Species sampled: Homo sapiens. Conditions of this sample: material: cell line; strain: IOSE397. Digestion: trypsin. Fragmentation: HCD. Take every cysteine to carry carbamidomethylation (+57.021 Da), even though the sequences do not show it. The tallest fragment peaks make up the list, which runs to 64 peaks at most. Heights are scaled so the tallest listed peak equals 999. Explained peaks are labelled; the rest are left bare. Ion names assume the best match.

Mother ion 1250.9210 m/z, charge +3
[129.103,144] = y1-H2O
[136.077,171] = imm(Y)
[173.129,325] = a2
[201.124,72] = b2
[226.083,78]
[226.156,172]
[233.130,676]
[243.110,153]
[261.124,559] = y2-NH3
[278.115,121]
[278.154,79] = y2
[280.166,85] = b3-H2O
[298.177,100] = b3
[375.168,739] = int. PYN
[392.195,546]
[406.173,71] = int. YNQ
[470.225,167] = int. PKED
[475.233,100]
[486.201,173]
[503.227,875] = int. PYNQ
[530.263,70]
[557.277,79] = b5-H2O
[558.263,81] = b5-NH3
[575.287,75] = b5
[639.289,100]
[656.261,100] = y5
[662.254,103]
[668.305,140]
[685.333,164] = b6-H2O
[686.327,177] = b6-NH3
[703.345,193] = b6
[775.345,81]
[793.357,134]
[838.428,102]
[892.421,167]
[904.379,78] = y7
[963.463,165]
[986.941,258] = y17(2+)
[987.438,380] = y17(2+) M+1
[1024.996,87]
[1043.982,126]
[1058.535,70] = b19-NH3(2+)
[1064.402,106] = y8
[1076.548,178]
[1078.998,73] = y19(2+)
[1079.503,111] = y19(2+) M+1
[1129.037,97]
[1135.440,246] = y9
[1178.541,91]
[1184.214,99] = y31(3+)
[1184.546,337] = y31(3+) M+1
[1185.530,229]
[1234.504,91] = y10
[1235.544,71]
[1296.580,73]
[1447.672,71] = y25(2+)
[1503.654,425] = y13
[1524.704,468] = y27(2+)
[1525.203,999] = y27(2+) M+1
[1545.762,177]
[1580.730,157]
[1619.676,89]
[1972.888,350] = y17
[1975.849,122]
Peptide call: SLPYNQPGTCYTLVALPKEDPTAVACTFSCMMK
Probability correct: 90%
Elemental formula: C163H256N40O51S5; Monoisotopic mass: 3749.7272 Da; Matched intensity: 65%; Bond coverage: 14 of 32; Protein match: Coatomer subunit gamma-1 (COPG1, Q9Y678); Residues: 697-729; Organism: Homo sapiens; Order not shown by the fragments: S1-L2, Y4-N5, P7-G8, T9-V14, A15-L16, P17-D20, P21-A23, T27-F28, S29-M31, M32-K33